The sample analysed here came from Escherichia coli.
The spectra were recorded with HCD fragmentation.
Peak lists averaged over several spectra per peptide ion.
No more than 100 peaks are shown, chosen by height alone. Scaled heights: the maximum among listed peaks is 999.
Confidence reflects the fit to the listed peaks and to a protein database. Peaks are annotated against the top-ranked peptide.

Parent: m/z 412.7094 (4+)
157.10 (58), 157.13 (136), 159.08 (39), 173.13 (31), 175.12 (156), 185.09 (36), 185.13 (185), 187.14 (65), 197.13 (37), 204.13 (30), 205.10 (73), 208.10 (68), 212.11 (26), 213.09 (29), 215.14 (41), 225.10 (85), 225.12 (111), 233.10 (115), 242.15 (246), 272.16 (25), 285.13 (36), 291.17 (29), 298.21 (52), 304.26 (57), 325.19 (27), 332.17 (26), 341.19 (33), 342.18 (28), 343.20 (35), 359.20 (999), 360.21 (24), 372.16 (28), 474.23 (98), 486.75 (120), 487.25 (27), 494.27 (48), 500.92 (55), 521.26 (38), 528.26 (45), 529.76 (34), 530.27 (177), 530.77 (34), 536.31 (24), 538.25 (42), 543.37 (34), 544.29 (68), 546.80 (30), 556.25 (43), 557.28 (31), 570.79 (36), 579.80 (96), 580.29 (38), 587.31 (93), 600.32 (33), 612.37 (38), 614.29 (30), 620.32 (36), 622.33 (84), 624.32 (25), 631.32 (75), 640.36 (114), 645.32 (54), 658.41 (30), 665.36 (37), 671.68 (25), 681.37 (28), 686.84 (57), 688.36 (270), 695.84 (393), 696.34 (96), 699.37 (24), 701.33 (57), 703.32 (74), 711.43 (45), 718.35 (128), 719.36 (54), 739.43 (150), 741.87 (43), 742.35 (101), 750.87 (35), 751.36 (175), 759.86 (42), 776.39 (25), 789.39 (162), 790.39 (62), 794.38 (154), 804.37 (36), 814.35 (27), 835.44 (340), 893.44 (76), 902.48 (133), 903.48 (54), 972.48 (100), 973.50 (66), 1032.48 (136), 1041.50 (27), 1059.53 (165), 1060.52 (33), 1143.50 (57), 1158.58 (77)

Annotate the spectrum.
175.12 [y1 +R], 359.20 [y3 +PS], 474.23 [y4 +D], 587.31 [y5 +I], 688.36 [y6 +T], 835.44 [y7 +F], 972.48 [y8 +H], 486.75 [y8²⁺], 1059.53 [y9 +S], 530.27 [y9²⁺], 1158.58 [y10 +V], 579.80 [y10²⁺], 242.15 [b2 +LQ], 343.20 [b3 +T], 645.32 [b11²⁺], 341.19 [y3-H2O], 342.18 [y3-NH3], 1041.50 [y9-H2O], 521.26 [y9-H2O²⁺], 570.79 [y10-H2O²⁺], 225.12 [b2-NH3], 325.19 [b3-H2O], 157.10 [PS-CO internal], 185.09 [PS internal], 187.14 [TI-CO internal], 197.13 [TI-H2O internal], 213.09 [DP internal], 215.14 [TI internal], 225.10 [SH internal], 285.13 [HF internal], 372.16 [SHF internal], 360.21 [y3 M+1], 487.25 [y8²⁺ M+1], 530.77 [y9²⁺ M+1], 580.29 [y10²⁺ M+1], 973.50 [y8 M+1], 1060.52 [y9 M+1]

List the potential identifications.
1. LQTM(ox)VSHFTIDPSR: 99%

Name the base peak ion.
The annotation at m/z 359.20 is y3, which stands for the last 3 residues (PSR), charge 1+.

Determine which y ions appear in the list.
y1, y3, y4, y5, y6, y7, y8, y9 and y10.